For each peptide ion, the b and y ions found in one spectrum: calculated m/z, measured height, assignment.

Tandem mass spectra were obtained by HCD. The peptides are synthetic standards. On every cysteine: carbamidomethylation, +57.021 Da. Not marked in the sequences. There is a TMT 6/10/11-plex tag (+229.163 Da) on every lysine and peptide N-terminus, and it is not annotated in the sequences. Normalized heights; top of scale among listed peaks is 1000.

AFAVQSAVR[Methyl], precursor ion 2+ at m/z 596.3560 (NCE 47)
[189.135, 1000] <y1>
[288.203, 40] <y2>
[301.207, 470] <b1>
[359.240, 60] <y3>
[446.272, 40] <y4>
[448.276, 370] <b2>
[519.313, 830] <b3>
[574.331, 70] <y5>
[618.381, 510] <b4>
[673.399, 50] <y6>
[744.436, 30] <y7>
[746.440, 180] <b5>
[833.472, 120] <b6>
[891.505, 40] <y8>

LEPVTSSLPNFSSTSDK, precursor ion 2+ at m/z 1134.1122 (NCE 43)
[343.254, 740] <b1>
[376.276, 800] <y1>
[472.297, 1000] <b2>
[491.303, 110] <y2>
[569.350, 210] <b3>
[578.335, 140] <y3>
[668.418, 190] <b4>
[679.382, 120] <y4>
[766.414, 110] <y5>
[769.466, 120] <b5>
[853.446, 140] <y6>
[856.498, 120] <b6>
[943.530, 170] <b7>
[1000.515, 70] <y7>
[1056.614, 30] <b8>
[1211.611, 210] <y9>

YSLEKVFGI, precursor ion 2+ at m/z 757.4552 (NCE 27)
[336.192, 20] <y3>
[393.234, 250] <b1>
[480.266, 90] <b2>
[540.329, 240] <b5++>
[589.863, 760] <b6++>
[593.350, 70] <b3>
[663.397, 1000] <b7++>
[691.908, 360] <b8++>
[722.392, 150] <b4>
[792.518, 130] <y5>
[921.561, 50] <y6>
[1034.645, 30] <y7>
[1121.677, 120] <y8>

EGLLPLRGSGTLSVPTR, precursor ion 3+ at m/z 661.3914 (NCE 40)
[175.119, 690] <y1>
[276.167, 30] <y2>
[359.213, 180] <b1>
[373.219, 310] <y3>
[416.234, 220] <b2>
[472.288, 80] <y4>
[504.824, 110] <b7++>
[529.318, 830] <b3>
[533.335, 20] <b8++>
[559.320, 190] <y5>
[565.817, 40] <y11++>
[576.851, 20] <b9++>
[605.361, 50] <b10++>
[622.359, 10] <y12++>
[642.402, 1000] <b4>
[655.885, 210] <b11++>
[670.886, 130] <y13++>
[672.404, 120] <y6>
[712.427, 230] <b12++>
[727.428, 80] <y14++>
[739.455, 30] <b5>
[755.943, 660] <b13++>
[773.452, 70] <y7>
[783.970, 30] <y15++>
[805.477, 160] <b14++>
[812.481, 360] <y16++>
[830.473, 130] <y8>
[852.539, 90] <b6>
[854.004, 20] <b15++>
[904.528, 130] <b16++>
[917.505, 120] <y9>
[974.527, 490] <y10>
[1152.694, 20] <b9>
[1310.763, 20] <b11>
[1340.765, 10] <y13>
[1423.847, 30] <b12>
[1453.849, 20] <y14>
[1510.879, 40] <b13>
[1609.948, 10] <b14>
[1623.954, 10] <y16>

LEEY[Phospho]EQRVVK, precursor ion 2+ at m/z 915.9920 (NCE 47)
[343.254, 910] <b1>
[376.276, 1000] <y1>
[429.790, 60] <y5++>
[472.297, 830] <b2>
[475.344, 510] <y2>
[574.413, 340] <y3>
[601.339, 710] <b3>
[629.289, 40] <b7++>
[730.514, 70] <y4>
[844.369, 160] <b4>
[858.572, 200] <y5>
[973.412, 110] <b5>
[1101.470, 110] <b6>
[1257.571, 30] <b7>

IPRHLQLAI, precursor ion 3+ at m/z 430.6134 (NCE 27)
[132.102, 200] <y1>
[203.139, 90] <y2>
[343.254, 20] <b1>
[367.237, 30] <b4++>
[423.779, 80] <b5++>
[487.809, 1000] <b6++>
[544.351, 860] <b7++>
[579.869, 870] <b8++>

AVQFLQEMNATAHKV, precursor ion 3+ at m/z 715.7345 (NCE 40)
[301.207, 240] <b1>
[306.705, 150] <y3++>
[342.224, 40] <y4++>
[392.748, 40] <y5++>
[400.276, 290] <b2>
[428.266, 20] <y6++>
[475.344, 520] <y2>
[528.334, 780] <b3>
[550.808, 20] <y8++>
[612.403, 390] <y3>
[675.403, 1000] <b4>
[683.440, 230] <y4>
[784.488, 170] <y5>
[788.487, 490] <b5>
[855.525, 80] <y6>
[916.545, 180] <b6>
[969.568, 80] <y7>
[1045.588, 180] <b7>
[1100.608, 30] <y8>
[1176.628, 30] <b8>
[1229.651, 20] <y9>

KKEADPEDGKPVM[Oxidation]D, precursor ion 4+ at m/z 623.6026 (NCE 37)
[134.045, 10] <y1>
[281.080, 150] <y2>
[294.218, 10] <b1++>
[358.581, 20] <b3+++>
[380.149, 20] <y3>
[420.602, 1000] <b5+++>
[452.953, 10] <b6+++>
[477.201, 80] <y4>
[495.968, 40] <b7+++>
[534.310, 50] <b8+++>
[537.368, 20] <b3++>
[572.886, 20] <b4++>
[630.400, 520] <b5++>
[672.403, 300] <b10+++>
[704.754, 10] <b11+++>
[737.777, 40] <b12+++>
[743.448, 20] <b7++>
[800.961, 50] <b8++>
[829.472, 20] <b9++>
[891.481, 10] <y6>
[1006.508, 10] <y7>
[1232.603, 10] <y9>

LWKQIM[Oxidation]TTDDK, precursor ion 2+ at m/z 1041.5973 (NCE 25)
[343.254, 80] <b1>
[376.276, 1000] <y1>
[491.303, 690] <y2>
[529.334, 60] <b2>
[606.330, 60] <y3>
[707.377, 50] <y4>
[796.450, 120] <b9++>
[808.425, 50] <y5>
[853.963, 200] <b10++>
[870.474, 160] <y10++>
[886.591, 130] <b3>
[955.460, 110] <y6>
[1014.650, 90] <b4>
[1068.544, 80] <y7>
[1127.734, 120] <b5>
[1196.603, 90] <y8>
[1274.770, 50] <b6>
[1553.861, 60] <y9>
[1591.892, 320] <b9>
[1706.919, 360] <b10>
[1739.940, 40] <y10>

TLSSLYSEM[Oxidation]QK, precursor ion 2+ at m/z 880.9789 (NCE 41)
[331.218, 1000] <b1>
[376.276, 600] <y1>
[444.302, 510] <b2>
[504.334, 320] <y2>
[531.334, 630] <b3>
[618.366, 1000] <b4>
[731.450, 680] <b5>
[894.513, 350] <b6>
[981.545, 290] <b7>
[1110.588, 190] <b8>

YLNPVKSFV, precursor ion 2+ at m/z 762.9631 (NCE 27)
[393.234, 610] <b1>
[506.318, 570] <b2>
[587.373, 720] <b6++>
[620.361, 810] <b3>
[630.889, 500] <b7++>
[704.424, 1000] <b8++>
[709.445, 230] <y4>
[717.413, 30] <b4>
[808.513, 50] <y5>
[816.482, 150] <b5>
[905.566, 560] <y6>
[1019.609, 330] <y7>
[1132.693, 220] <y8>

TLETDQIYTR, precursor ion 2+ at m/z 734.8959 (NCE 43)
[175.119, 910] <y1>
[276.167, 210] <y2>
[331.218, 630] <b1>
[398.203, 20] <y6++>
[439.230, 210] <y3>
[444.302, 390] <b2>
[552.314, 120] <y4>
[573.345, 550] <b3>
[674.392, 210] <b4>
[680.373, 960] <y5>
[789.419, 1000] <b5>
[795.400, 70] <y6>
[896.447, 160] <y7>
[917.478, 490] <b6>
[1025.490, 80] <y8>
[1030.562, 50] <b7>
[1138.574, 90] <y9>